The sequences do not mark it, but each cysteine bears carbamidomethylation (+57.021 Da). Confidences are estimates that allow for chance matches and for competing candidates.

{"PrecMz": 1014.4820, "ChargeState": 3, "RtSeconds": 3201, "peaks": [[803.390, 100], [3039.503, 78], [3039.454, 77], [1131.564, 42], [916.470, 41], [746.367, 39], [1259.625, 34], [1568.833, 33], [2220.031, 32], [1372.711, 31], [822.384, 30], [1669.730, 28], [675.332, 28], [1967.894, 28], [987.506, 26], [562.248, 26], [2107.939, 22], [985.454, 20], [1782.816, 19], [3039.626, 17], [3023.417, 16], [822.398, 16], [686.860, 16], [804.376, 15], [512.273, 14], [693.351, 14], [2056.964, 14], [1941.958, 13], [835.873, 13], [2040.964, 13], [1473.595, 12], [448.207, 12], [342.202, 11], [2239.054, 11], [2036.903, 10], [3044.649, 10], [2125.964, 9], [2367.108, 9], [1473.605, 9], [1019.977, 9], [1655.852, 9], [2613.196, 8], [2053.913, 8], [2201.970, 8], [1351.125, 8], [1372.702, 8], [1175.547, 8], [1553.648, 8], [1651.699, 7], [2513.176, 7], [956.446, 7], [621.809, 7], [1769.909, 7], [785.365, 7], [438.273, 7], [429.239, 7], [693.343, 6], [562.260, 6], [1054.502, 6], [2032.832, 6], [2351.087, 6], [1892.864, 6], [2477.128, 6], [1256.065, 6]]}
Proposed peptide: DLLSTYEYDGDNSPVIQGSALGALNGDEK (prob. 99%)
Modifications: none; Mass error: +3.0 ppm; Bonds covered: 20 of 28; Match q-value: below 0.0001; Protein match: Elongation factor Tu (tuf, A0A3M7TJ53); Position in protein: 156-184; Order not fixed by the main ion series: D1-L3, T5-Y6, G10-D11, P14-V15, G26-K29
Ions assigned:
342.20 → b3
429.24 → b4
438.27 → int PVIQ
448.21 → y4
512.27 → b5-18
562.25 → y5
621.81 → y13-17^2
675.33 → y6
686.86 → y14^2
693.34 → b6
746.37 → y7
803.39 → y8
804.38 → b7-18
822.38 → b7
916.47 → y9
985.45 → b8
987.51 → y10
1019.98 → y21-18^2
1131.56 → y12
1259.63 → y13
1372.71 → y14
1473.61 → b13
1553.65 → b14-17
1568.83 → y16
1651.70 → b15-18
1655.85 → y17
1669.73 → b15
1769.91 → y18
1782.82 → b16
1892.86 → b17-18
1941.96 → y20
1967.89 → b18
2036.90 → b19-18
2056.96 → y21
2107.94 → b20-18
2125.96 → b20
2220.03 → y22
2239.05 → b21
2367.11 → b23
2613.20 → y25

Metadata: Source species: Chryseobacterium nematophagum. The sample: material: culture supernatant (secreted proteins); time: overnight culture; extract: TCA precipitation. Digestion of the proteins employed trypsin. Instrument used: timsTOF HT.